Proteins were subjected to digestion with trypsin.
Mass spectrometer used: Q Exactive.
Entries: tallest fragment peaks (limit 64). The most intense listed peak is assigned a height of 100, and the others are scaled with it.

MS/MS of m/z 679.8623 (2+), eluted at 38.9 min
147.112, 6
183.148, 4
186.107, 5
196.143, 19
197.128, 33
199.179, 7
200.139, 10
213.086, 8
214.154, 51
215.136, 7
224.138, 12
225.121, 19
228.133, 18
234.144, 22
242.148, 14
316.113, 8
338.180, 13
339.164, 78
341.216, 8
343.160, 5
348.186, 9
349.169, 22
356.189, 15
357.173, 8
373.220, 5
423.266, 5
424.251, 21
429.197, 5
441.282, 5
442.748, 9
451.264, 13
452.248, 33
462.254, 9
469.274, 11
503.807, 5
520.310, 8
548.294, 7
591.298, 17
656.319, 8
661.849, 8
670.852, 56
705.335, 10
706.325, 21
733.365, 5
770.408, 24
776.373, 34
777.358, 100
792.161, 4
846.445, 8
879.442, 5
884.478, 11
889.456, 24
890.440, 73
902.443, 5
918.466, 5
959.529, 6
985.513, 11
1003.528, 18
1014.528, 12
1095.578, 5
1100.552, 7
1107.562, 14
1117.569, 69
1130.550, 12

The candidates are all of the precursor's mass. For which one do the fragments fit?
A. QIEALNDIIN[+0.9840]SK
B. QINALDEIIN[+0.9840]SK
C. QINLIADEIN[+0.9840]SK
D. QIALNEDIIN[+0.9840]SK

QINLIADEIN[+0.9840]SK, choice C. Matching b and y ions: 6 for A, 8 for B, 13 for C and 6 for D.

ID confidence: 0.98
Annotation:
  777.358 y7
  339.164 b3-NH3
  890.440 y8
  1117.569 y10
  670.852 prec-H2O 2+
  214.154 a2
  452.248 b4-NH3
  234.144 y2
  349.169 y3
  706.325 y6
  225.121 b2-NH3
  1003.528 y9
  228.133 IN internal
  591.298 y5
  356.189 b3
  242.148 b2
  1107.562 b10-H2O
  338.180 b3-H2O
  451.264 b4-H2O
  224.138 b2-H2O
  985.513 y9-H2O
  469.274 b4
  200.139 IN-CO internal
  462.254 y4
  316.113 ADE internal
  341.216 INL internal
  147.112 y1
  441.282 a4
  429.197 IADE internal